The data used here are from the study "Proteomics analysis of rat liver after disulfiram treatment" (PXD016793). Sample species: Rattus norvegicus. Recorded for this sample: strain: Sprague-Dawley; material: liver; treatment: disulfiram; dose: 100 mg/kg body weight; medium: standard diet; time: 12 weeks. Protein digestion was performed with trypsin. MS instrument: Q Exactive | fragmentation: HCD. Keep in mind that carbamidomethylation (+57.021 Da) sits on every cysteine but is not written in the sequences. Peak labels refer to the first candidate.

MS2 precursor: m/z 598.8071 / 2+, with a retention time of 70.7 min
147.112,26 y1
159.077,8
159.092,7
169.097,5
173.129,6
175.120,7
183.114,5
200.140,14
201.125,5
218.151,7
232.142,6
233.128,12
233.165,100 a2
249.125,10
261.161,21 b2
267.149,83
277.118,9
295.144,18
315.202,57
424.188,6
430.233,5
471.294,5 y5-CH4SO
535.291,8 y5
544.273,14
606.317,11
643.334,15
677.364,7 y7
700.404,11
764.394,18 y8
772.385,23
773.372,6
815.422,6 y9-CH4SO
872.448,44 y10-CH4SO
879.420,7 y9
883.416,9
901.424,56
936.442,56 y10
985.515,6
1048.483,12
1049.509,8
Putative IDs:
- FLGDSAAGM[Oxidation]AIK (prob. 90%)
Formula: C52H85N13O17S | Theoretical neutral mass: 1195.5907 Da | Mass error: +7.5 ppm | Matched intensity: 40% | Cleavages seen: 6 of 11 | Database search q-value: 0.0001 | Protein's organism: Rattus norvegicus | Measured neutral mass: 1195.600 Da | Order not shown by the fragments: F1-L2, G8-I11